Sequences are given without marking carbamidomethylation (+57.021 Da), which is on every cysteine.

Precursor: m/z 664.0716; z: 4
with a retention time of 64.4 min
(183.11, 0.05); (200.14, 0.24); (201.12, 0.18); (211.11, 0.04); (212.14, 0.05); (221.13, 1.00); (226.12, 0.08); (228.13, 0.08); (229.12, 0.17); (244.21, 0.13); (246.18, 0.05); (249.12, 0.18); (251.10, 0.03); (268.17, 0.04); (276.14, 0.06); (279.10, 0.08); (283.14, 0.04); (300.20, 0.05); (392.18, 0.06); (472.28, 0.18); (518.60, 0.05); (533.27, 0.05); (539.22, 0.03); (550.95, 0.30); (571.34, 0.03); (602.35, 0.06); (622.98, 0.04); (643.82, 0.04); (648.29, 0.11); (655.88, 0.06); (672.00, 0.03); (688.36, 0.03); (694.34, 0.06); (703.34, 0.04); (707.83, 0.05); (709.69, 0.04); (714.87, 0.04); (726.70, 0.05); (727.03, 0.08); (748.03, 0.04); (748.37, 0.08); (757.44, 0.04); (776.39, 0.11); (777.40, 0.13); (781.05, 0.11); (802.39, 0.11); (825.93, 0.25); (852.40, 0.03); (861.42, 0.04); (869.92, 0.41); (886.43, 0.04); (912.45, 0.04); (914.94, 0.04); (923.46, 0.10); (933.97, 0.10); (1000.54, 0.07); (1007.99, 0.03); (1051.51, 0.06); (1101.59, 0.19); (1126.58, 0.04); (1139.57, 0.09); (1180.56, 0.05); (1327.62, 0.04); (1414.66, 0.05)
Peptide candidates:
1) TFYDLM[Oxidation]KPQVSFEQFKDEQTR, almost certain, 99%
Modifications: oxidation on M6
Elemental formula: C119H177N29O38S
Calculated monoisotopic mass: 2652.2530 Da
Error: +1.6 ppm
Share of listed intensity explained: 59%
Bonds covered: 14 of 20
Taxon: Entamoeba histolytica
Precursor neutral mass: 2652.257 Da
Residues whose order the peaks leave open: T1-F2, P8-V10, E18-R21
Fragment matches: a2 (221.13), y14 2+ (869.92), QV-CO internal (200.14), b2 (249.12), DL-CO internal (201.12), DL internal (229.12), y6 (776.39), y5 (648.29), y19 3+ (802.39), y15 2+ (933.97), y7 (923.46), YD internal (279.10), QV internal (228.13), PQ internal (226.12), y12-H2O 2+ (748.37), y8 (1051.51), M[Oxidation]K internal (276.14), YDL internal (392.18), y11 (1414.66), y4 (533.27), y11 2+ (707.83), y9 (1180.56), y14-NH3 2+ (861.42), y18 3+ (748.03), y17 3+ (709.69), y15 3+ (622.98), y10 (1327.62), y16 3+ (672.00), YDLM[Oxidation] internal (539.22), YD-CO internal (251.10)

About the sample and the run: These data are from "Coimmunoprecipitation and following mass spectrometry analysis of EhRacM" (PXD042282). Organism of origin: Entamoeba histolytica HM-1:IMSS. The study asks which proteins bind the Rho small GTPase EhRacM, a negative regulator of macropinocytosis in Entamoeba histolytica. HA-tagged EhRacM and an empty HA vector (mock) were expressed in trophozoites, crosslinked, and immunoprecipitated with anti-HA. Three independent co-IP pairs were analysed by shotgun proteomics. DSP crosslinking, anti-HA agarose immunoprecipitation, HA-peptide elution; SP3 cleanup, reduction/alkylation, on-bead trypsin digestion; nanoLC C18 reverse-phase, Orbitrap Fusion Lumos DDA with HCD; Mascot/Scaffold search. Sample conditions: strain: HM-1:IMSS; material: trophozoites; genotype: HA-EhRacM overexpression; treatment: DSP crosslinking; medium: BIS medium; extract: anti-HA co-immunoprecipitation eluate. Cleavage enzyme: trypsin. Instrument | Orbitrap Fusion Lumos.